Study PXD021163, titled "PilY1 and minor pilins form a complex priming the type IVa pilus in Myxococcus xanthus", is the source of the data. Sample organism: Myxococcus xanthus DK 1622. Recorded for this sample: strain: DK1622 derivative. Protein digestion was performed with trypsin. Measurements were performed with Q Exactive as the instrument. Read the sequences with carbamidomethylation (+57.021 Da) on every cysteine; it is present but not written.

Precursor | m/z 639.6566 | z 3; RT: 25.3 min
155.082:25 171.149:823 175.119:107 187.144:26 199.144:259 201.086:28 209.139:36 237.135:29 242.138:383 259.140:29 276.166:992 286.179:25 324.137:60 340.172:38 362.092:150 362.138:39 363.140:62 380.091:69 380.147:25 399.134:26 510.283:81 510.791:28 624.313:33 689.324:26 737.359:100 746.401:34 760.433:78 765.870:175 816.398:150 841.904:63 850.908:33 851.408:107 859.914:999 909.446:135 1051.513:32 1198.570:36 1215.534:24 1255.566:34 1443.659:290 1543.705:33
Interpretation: VVSTGPETERDLELDTR 99%
PTMs: none | Formula: C79H133N23O32 | Precursor error: -0.4 ppm | Explained intensity: 70% | Protein: TonB family protein (MXAN_0821, Q1DE39) | Position in protein: 468-484 | Measured neutral mass: 1915.948 Da | Residues the ladder does not order: P6-E7, T8-D11, L12-D15
Peak assignments:
mz,ion
175.119,y1
276.166,y2
746.401,y6
624.313,y10++
737.359,y12++
765.870,y13++
816.398,y14++
859.914,y15++
909.446,y16++
199.144,b2
286.179,b3
259.140,y2-NH3
850.908,y15-H2O++
851.408,y15-NH3++
171.149,a2
155.082,internal-GP